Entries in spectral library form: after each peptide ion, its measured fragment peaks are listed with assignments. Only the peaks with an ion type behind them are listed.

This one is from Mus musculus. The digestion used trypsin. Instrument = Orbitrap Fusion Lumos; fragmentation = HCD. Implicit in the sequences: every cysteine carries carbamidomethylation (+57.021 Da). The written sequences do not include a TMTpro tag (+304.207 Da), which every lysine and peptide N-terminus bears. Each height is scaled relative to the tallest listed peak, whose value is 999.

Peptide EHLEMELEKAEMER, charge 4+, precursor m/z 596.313
(110.071, 611) "imm(H)"
(175.119, 275) "y1"
(243.134, 105) "LE internal"
(261.091, 81) "EM internal"
(286.162, 742) "b2++"
(305.215, 289) "whole tag"
(342.704, 181) "b3++"
(406.263, 110) "a1"
(407.225, 660) "b4++"
(434.257, 759) "b1"
(435.203, 149) "y3"
(534.296, 219) "y6++"
(537.268, 235) "b6++"
(543.321, 167) "a2"
(571.317, 999) "b2"
(598.818, 243) "y7++"
(635.284, 165) "y5"
(655.359, 243) "y8++"
(719.880, 301) "y9++"
(785.402, 620) "y10++"
(813.448, 89) "b4"
(840.921, 103) "y11-H2O++"
(849.921, 506) "y11++"
(906.468, 98) "y12++"
(906.966, 160) "y12++ isotope"
Chance of being right: 99%

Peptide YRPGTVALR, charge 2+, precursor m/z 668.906
(112.087, 16) "imm(R-NH3)"
(157.109, 18) "y1-H2O"
(158.093, 28) "y1-NH3"
(175.119, 307) "y1"
(271.177, 15) "y2-NH3"
(288.204, 13) "y2"
(305.215, 13) "whole tag"
(431.741, 19) "b5-NH3++"
(468.279, 33) "b1"
(525.308, 45) "b7++"
(581.850, 42) "b8++"
(596.386, 15) "a2"
(607.354, 36) "b2-NH3"
(624.380, 54) "b2"
(659.901, 107) "prec-H2O++"
(660.393, 999) "prec-NH3++"
(696.404, 18) "y7-NH3"
(713.432, 166) "y7"
(852.505, 13) "y8-NH3"
(862.475, 27) "b5-NH3"
(950.575, 18) "a6"
(961.543, 20) "b6-NH3"
(978.571, 16) "b6"
(1021.616, 34) "a7"
(1032.583, 38) "b7-NH3"
(1049.610, 48) "b7"
Chance of being right: 99%